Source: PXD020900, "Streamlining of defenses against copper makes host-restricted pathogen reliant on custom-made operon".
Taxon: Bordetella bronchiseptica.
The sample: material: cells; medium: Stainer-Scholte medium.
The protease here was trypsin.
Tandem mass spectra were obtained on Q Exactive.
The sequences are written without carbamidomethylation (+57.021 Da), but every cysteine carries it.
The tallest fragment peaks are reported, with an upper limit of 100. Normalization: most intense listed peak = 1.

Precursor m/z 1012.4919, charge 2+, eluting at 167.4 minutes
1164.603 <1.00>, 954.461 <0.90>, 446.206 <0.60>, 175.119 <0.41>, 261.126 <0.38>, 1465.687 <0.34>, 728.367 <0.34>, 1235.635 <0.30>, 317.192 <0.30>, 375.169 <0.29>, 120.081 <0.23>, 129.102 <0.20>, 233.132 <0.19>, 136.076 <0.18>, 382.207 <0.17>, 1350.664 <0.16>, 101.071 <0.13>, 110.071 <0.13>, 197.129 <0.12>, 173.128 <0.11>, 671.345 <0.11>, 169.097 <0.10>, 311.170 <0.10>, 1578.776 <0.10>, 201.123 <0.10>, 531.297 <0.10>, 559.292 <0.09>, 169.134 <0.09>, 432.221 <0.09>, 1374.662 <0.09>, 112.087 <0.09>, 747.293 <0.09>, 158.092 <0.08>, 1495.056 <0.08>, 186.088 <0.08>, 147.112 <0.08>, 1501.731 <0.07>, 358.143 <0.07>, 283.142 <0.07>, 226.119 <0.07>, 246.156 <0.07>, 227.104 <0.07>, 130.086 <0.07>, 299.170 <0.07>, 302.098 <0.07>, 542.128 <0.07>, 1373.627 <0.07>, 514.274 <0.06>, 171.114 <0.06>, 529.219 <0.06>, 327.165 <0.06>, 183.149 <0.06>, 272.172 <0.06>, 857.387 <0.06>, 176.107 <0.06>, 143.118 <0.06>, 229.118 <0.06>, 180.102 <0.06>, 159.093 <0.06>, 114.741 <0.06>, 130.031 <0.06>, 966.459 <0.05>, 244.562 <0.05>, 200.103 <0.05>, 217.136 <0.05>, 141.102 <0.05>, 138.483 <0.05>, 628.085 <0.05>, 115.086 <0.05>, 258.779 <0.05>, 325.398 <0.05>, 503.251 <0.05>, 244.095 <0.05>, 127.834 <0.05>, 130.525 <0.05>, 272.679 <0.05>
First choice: M[+15.9949]LNAIDDAPLPEGPAADAAR (99%)
Mods: oxidation on M1 | Chemical formula: C85H138N24O31S | Monoisotopic mass: 2022.9681 Da | Error: +0.6 ppm | Matched intensity: 69% | Protein's organism: Bordetella bronchiseptica | Order taken from the database: M1-L2, P9-L10, P11-E12, P14-A16
Assigned peaks:
* 175.119 = y1+
* 246.156 = y2+
* 317.192 = y3+
* 432.221 = y4+
* 671.345 = y7+
* 728.367 = y8+
* 954.461 = y10+
* 1164.603 = y12+
* 1235.635 = y13+
* 1350.664 = y14+
* 1465.687 = y15+
* 1578.776 = y16+
* 261.126 = b2+
* 375.169 = b3+
* 446.206 = b4+
* 559.292 = b5+
* 158.092 = y1-NH3+
* 197.129 = b2-CH4SO+
* 311.170 = b3-CH4SO+
* 358.143 = b3-NH3+
* 382.207 = b4-CH4SO+
* 233.132 = a2+
* 531.297 = a5+
* 141.102 = int(AP-CO)
* 169.097 = int(AP)
* 186.088 = int(NA)
* 201.123 = int(ID-CO)
* 226.119 = int(GPA)
* 227.104 = int(PE)
* 229.118 = int(ID)
* 299.170 = int(LNA)
* 302.098 = int(DDA)
* 112.087 = immonium R-NH3